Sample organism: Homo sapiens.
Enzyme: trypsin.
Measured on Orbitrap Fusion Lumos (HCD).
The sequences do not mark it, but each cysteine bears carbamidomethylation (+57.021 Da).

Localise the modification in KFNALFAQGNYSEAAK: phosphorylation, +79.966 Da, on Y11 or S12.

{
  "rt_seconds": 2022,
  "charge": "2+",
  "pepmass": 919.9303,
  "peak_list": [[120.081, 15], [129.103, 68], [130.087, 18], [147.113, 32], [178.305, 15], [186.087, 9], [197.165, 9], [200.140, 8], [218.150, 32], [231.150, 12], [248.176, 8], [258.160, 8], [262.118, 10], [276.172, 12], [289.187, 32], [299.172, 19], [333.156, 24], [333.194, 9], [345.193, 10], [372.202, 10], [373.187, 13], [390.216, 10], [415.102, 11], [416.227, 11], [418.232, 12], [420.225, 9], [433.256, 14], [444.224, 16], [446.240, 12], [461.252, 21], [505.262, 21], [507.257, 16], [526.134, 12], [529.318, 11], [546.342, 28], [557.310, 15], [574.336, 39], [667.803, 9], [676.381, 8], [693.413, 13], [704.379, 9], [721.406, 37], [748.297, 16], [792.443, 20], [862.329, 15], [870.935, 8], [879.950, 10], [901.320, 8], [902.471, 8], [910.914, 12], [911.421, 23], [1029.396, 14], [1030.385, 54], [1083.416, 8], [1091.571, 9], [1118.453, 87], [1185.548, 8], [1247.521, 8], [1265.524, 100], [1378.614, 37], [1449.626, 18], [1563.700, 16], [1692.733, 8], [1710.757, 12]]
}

The site is Y11, and the peptide is written KFNALFAQGNY(ph)SEAAK. The fragment evidence, y(5) at 505.262 and b(11)++ at 667.803, agrees with Y11 but not with S12.

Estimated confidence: 0.99
Ion assignments: y(1) (147.113), y(2) (218.150), y(3) (289.187), y(4) (418.232), y(5) (505.262), y(6) (748.297), y(7) (862.329), y(10) (1118.453), y(11) (1265.524), y(12) (1378.614), y(13) (1449.626), y(14) (1563.700), y(15) (1710.757), b(2) (276.172), b(3) (390.216), b(4) (461.252), b(5) (574.336), b(6) (721.406), b(7) (792.443), b(10) (1091.571), b(11)++ (667.803), b(15) (1692.733), y(1)-H2O (129.103), y(1)-NH3 (130.087), y(2)-H2O (200.140), y(9)-H2O (1029.396), y(9)-NH3 (1030.385), y(11)-H2O (1247.521), b(2)-H2O (258.160), b(3)-H2O (372.202), b(3)-NH3 (373.187), b(4)-NH3 (444.224), b(5)-NH3 (557.310), b(6)-NH3 (704.379), a(2) (248.176), a(4) (433.256), a(5) (546.342), a(6) (693.413), precursor-H3PO4++ (870.935), precursor-H2O++ (910.914), precursor-NH3++ (911.421), NA internal (186.087), FN internal (262.118), NAL internal (299.172), FNA internal (333.156), GNY(ph) internal (415.102), FNAL internal (446.240), imm. F (120.081)